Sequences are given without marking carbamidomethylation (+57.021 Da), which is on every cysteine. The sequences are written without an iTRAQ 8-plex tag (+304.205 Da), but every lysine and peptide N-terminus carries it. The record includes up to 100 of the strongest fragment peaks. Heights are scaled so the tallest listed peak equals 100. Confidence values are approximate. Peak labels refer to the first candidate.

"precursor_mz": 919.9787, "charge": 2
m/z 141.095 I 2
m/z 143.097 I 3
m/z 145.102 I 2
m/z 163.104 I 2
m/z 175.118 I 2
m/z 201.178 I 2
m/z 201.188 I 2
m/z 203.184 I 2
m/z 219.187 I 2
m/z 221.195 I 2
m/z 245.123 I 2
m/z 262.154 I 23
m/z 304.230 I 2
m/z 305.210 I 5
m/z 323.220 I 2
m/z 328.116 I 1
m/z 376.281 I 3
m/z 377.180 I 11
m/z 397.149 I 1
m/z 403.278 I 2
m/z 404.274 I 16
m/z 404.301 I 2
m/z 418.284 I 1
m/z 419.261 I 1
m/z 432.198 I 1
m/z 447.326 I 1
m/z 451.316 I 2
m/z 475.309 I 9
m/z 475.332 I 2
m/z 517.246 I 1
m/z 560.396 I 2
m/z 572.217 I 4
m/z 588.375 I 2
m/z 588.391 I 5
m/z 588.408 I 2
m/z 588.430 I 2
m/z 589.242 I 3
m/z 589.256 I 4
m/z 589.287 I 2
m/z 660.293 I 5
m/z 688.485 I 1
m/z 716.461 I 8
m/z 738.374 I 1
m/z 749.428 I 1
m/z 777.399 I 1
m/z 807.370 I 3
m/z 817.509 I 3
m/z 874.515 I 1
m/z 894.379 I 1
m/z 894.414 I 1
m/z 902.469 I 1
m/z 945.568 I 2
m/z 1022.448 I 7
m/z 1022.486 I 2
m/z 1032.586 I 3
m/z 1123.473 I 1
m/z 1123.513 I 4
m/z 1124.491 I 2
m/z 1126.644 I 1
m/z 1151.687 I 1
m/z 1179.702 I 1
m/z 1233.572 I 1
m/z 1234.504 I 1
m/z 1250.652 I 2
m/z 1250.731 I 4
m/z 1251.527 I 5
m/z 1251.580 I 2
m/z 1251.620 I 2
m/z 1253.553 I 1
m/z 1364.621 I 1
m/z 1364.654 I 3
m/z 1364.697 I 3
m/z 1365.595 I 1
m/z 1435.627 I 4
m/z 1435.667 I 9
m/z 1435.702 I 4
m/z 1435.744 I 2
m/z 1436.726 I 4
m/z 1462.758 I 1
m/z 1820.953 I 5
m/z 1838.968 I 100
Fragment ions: y_2+ (262.15); b_1+ (404.27); y_3+ (377.18); b_2+ (475.31); y_14+ (1435.67); b_4+ (716.46); y_10+ (1022.45); y_6+ (660.29); whole tag (305.21); y_5+ (589.26); y_11+ (1123.51); b_8+ (1032.59); y_13+ (1364.65); a_1+ (376.28); y_7+ (807.37); b_5+ (817.51); b_3+ (588.41); y_12+ (1251.58); y_1+ (175.12); b_7+ (945.57); y_2-NH3+ (245.12); b_12+ (1462.76); y_12-H2O+ (1233.57); a_2+ (447.33); y_8+ (894.38); b_6+ (874.52)
Candidate sequences:
1) VALQTGASFAPDDSR: 99%
Molecular formula: C72[13C]7H127N22[15N]O27
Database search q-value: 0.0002
Residues whose order the peaks leave open: P11-D12

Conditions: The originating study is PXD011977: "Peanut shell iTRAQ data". Organism(s): Arachis hypogaea. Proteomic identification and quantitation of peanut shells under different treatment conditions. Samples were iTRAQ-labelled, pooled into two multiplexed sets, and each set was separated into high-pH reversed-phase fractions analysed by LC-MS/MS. Sample details: run type: fraction series; material: shell; extract: high-pH reversed-phase peptide fraction; itraq channels: mixed treatment conditions. Protease: trypsin. MS/MS acquired on TripleTOF 5600.